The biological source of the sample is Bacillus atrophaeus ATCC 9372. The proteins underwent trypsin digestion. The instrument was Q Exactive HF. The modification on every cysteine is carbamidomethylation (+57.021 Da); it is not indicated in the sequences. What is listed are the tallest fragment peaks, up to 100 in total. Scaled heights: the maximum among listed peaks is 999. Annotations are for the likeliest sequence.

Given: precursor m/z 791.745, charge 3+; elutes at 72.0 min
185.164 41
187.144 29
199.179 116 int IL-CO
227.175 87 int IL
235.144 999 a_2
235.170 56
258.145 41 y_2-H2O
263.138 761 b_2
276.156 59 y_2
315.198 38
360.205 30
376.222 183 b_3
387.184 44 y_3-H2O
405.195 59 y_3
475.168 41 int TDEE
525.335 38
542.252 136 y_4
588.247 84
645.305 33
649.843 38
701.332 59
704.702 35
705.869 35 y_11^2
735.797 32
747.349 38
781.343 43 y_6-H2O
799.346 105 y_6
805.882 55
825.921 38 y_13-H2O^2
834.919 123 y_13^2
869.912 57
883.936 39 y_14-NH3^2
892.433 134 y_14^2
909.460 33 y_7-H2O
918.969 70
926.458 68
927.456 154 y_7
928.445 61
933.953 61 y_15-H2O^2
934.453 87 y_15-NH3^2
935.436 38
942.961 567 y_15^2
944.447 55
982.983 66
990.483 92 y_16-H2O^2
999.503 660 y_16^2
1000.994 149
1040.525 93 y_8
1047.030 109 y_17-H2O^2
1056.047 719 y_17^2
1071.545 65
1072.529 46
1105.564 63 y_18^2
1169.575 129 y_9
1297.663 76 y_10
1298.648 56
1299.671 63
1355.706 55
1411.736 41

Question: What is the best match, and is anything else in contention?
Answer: YVILTDEELKELKQEHEEK
Confidence: 99%

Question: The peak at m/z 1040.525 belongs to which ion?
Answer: That peak, m/z 1040.525, is y_8: the last 8 residues (LKQEHEEK), charge 1+.

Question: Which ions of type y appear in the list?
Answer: y2, y3, y4, y6, y7, y8, y9, y10, y11, y13, y14, y15, y16, y17 and y18.